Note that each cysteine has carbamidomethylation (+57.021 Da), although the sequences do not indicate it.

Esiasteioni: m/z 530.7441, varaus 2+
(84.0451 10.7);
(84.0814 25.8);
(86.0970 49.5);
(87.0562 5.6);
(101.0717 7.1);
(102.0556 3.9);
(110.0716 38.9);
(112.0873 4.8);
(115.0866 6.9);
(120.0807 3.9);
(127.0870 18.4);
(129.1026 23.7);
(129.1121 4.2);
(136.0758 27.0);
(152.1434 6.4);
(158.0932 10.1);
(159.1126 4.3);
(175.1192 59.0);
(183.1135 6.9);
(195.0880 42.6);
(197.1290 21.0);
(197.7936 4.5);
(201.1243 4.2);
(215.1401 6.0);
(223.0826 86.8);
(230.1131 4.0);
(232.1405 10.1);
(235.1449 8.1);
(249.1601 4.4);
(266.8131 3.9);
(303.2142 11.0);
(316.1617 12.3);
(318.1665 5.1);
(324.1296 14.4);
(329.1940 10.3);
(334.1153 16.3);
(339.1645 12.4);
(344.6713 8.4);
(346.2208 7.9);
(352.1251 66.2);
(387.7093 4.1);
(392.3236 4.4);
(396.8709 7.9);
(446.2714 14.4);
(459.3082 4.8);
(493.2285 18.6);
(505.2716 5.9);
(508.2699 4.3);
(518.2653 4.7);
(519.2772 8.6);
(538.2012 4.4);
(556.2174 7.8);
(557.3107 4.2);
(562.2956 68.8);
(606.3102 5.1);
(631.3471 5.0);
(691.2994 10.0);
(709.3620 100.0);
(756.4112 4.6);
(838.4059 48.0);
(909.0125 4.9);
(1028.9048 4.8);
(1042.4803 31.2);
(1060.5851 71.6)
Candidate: [Formyl]-GHEFGATTGR (confidence 90%)
Modified residues: formylation on the N-terminus | Monoisotopic mass: 1059.4734 Da | Cleavages seen: 6 of 9 | Protein match: Adenylosuccinate synthetase (purA, Q9HUM6) | Residues: 295-304 | Observed mass: 1059.474 Da | Order not fixed by the main ion series: G1-H2, A6-T8
Peak identities: 175.1192 (y1) | 232.1405 (y2) | 505.2716 (y5) | 562.2956 (y6) | 709.3620 (y7) | 838.4059 (y8) | 223.0826 (b2) | 352.1251 (b3) | 556.2174 (b5) | 158.0932 (y1-17) | 316.1617 (y3-17) | 334.1153 (b3-18) | 538.2012 (b5-18) | 195.0880 (a2) | 324.1296 (a3) | 230.1131 (int GAT) | 84.0451 (imm(E-18)) | 102.0556 (imm(E)) | 110.0716 (imm(H)) | 112.0873 (imm(R-17)) | 120.0807 (imm(F)) | 129.1121 (imm(R))

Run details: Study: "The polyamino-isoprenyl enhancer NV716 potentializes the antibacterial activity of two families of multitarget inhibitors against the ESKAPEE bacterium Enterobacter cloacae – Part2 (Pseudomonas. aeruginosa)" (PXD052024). This sample is of Pseudomonas aeruginosa BWHPSA046 origin. Conditions of this sample: strain: PAO1; material: total cell lysate; extract: streptavidin enrichment of desthiobiotin-clicked proteins. Proteins were digested with trypsin. What were the spectra measured on? Q Exactive Plus. Multiply charged fragments may be listed at their singly charged m/z, since the data were charge-deconvoluted.